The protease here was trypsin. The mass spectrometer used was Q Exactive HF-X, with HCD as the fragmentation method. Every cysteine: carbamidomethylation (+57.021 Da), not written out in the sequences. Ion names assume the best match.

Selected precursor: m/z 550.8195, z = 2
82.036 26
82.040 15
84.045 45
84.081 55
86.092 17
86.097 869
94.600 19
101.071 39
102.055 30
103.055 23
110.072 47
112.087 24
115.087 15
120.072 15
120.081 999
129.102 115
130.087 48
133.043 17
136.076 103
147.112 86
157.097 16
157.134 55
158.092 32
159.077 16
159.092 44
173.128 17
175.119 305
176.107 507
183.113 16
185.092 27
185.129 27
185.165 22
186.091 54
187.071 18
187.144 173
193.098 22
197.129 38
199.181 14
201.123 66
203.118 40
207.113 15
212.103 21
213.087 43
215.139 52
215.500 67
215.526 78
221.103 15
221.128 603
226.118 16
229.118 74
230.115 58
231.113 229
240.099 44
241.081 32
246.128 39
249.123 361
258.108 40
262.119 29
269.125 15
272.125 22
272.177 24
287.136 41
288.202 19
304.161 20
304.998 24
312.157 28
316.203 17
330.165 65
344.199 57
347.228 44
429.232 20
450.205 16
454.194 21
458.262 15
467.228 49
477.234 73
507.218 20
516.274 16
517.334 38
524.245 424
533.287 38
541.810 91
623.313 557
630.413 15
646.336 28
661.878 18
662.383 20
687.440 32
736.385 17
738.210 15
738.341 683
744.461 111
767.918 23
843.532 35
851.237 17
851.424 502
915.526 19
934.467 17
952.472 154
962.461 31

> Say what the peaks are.
147.11 y1, 347.23 y3, 517.33 y5, 630.41 y6, 687.44 y7, 744.46 y8, 843.53 y9, 258.11 b2, 129.10 y1-H2O, 130.09 y1-NH3, 240.10 b2-H2O, 241.08 b2-NH3, 454.19 b5-NH3, 623.31 b7-H2O, 101.07 a1, 230.12 a2, 541.81 precursor-H2O++, 84.05 E-H2O immonium, 84.08 K-NH3 immonium, 86.10 L/I immonium, 102.06 E immonium

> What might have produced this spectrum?
  QEVGGLGISIK | 0.99